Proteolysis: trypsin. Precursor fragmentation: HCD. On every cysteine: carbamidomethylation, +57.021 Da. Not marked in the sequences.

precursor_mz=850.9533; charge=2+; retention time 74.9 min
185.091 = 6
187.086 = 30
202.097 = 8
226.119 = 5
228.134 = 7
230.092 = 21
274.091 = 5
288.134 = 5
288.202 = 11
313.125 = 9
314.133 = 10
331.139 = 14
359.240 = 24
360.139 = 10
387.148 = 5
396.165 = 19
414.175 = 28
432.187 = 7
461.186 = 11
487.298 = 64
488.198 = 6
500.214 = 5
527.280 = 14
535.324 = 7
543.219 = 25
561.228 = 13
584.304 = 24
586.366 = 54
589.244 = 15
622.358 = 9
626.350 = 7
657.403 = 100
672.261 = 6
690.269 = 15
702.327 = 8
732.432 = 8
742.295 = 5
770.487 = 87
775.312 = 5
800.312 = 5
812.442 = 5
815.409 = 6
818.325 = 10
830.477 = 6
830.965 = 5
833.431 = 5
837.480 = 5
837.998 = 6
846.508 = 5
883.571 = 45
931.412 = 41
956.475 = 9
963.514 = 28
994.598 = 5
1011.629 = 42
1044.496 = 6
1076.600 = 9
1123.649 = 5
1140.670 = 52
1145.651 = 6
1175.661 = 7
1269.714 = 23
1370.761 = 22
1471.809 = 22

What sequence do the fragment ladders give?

The precursor's neutral mass is 1699.892 Da, given m/z 850.9533 and charge 2+.

y-ion series, C-terminus onward, starting at 19.018 (water plus a proton):
y2 288.202: +269.184 = a gap, perhaps L/I + R
y3 359.240: +71.038 = A
y4 487.298: +128.058 = Q
y5 586.366: +99.068 = V
y6 657.403: +71.037 = A
y7 770.487: +113.084 = L/I
y8 883.571: +113.084 = L/I
y9 1011.629: +128.058 = Q
y10 1140.670: +129.041 = E
y11 1269.714: +129.044 = E
y12 1370.761: +101.047 = T
y13 1471.809: +101.048 = T
Step from the final y ion to the whole peptide (MH+): 229.09 = a gap, perhaps Q + T

Start at 1.007 (a proton) and follow the b series from the N-terminus:
b(n) 230.092: +229.085 = a gap, perhaps D + N
b(n) 331.139: +101.047 = T
b(n) 432.187: +101.048 = T
b(n) 561.228: +129.041 = E
b(n) 690.269: +129.041 = E
b(n) 818.325: +128.056 = Q
b(n) 931.412: +113.087 = L/I
b(n) 1044.496: +113.084 = L/I

Result: [gap 229.085]TTEEQLLAVQA[gap 269.184], incomplete where a mass is shown. Each L may be isoleucine.

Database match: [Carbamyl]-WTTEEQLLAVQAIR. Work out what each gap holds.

The gap of 229.085 is [Carbamyl]-W, calculated 229.085.
The gap of 269.184 is IR, calculated 269.185.
The peptide's calculated mass is 1699.889 Da.

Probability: 99%
Peak annotations:
| m/z | ion |
|---|---|
| 288.202 | y2 |
| 359.240 | y3 |
| 487.298 | y4 |
| 586.366 | y5 |
| 657.403 | y6 |
| 770.487 | y7 |
| 883.571 | y8 |
| 1011.629 | y9 |
| 1140.670 | y10 |
| 1269.714 | y11 |
| 1370.761 | y12 |
| 1471.809 | y13 |
| 230.092 | b1 |
| 331.139 | b2 |
| 432.187 | b3 |
| 561.228 | b4 |
| 690.269 | b5 |
| 818.325 | b6 |
| 931.412 | b7 |
| 1044.496 | b8 |
| 994.598 | y9-NH3 |
| 1123.649 | y10-NH3 |
| 626.350 | y11-H2O 2+ |
| 313.125 | b2-H2O |
| 414.175 | b3-H2O |
| 543.219 | b4-H2O |
| 672.261 | b5-H2O |
| 800.312 | b6-H2O |
| 202.097 | a1 |
| 228.134 | int(VQ) |
| 360.139 | int(TEE) |
| 387.148 | int(EEQ) |
| 461.186 | int(TTEE) |
| 488.198 | int(TEEQ) |